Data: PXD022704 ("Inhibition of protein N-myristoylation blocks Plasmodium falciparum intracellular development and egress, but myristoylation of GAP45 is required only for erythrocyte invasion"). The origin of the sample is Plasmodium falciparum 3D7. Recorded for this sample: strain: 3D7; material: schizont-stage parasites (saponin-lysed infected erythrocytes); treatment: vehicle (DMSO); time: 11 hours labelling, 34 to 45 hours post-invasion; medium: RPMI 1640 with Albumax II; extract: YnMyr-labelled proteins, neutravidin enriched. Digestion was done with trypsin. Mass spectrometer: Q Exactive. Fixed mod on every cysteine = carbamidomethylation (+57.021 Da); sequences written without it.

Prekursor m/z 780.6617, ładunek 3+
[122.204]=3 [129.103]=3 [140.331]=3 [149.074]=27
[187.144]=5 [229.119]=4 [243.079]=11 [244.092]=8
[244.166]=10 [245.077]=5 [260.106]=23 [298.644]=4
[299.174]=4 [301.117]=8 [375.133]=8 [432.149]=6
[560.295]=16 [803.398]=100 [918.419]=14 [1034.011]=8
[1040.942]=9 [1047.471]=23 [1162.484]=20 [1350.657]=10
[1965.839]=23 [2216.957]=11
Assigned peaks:
  244.166 y2+
  560.295 y4+
  803.398 y6+
  918.419 y7+
  1047.471 y8+
  1162.484 y9+
  1965.839 y17+
  1040.942 y18++
  260.106 b2+
  375.133 b3+
  432.149 b4+
  129.103 y1-H2O+
  243.079 b2-NH3+
  229.119 internal DL
  244.092 internal QD
  245.077 internal DE
Top hit: MQDGCSGDLTLDEN(+0.98)GWCRPK (0.90)
Elemental formula: C94H146N28O36S3
Precursor mass error: +0.7 ppm
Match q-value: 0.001
Organism: Plasmodium falciparum
Observed mass: 2338.963 Da